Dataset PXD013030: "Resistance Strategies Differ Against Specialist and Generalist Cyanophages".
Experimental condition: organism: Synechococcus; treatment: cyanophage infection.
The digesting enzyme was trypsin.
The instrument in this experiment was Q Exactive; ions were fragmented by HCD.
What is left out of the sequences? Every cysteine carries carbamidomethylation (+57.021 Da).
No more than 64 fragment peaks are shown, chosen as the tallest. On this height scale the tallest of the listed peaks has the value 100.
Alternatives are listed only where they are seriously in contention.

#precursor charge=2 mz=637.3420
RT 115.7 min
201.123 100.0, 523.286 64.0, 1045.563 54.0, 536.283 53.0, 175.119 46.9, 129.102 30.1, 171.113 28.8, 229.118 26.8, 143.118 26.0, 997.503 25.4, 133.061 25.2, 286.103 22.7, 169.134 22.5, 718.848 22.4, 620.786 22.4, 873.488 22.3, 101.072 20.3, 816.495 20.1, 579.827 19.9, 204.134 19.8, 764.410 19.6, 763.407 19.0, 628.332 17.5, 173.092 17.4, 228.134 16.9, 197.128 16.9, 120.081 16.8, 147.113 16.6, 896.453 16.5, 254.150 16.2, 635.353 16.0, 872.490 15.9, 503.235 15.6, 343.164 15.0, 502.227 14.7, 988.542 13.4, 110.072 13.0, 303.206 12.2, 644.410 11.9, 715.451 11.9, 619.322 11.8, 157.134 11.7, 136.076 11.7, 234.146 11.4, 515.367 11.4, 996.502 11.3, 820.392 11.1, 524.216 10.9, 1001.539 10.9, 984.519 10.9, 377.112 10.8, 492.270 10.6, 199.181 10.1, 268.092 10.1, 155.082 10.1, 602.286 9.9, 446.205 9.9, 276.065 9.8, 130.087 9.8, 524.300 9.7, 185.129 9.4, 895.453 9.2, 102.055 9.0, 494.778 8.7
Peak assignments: 175.119 [y_1 +R], 515.367 [y_4 +LVK], 644.410 [y_5 +E], 715.451 [y_6 +A], 816.495 [y_7 +T], 988.542 [y_9 +GD], 494.778 [y_9 2+], 1045.563 [y_10 +G], 523.286 [y_10 2+], 579.827 [y_11 2+ +L], 229.118 [b_2 +DL], 343.164 [b_4 +GG], 201.123 [a_2], 628.332 [precursor-H2O 2+], 228.134 [internal LGG], 102.055 [immonium E]
Potential peptides:
* DLGGDTAELVKR (0.99)
Theoretical neutral mass: 1272.6674 Da
Mass error: +1.6 ppm
Intensity explained: 36%
Cleavages seen: 9 of 11
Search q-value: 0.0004
Observed mass: 1272.669 Da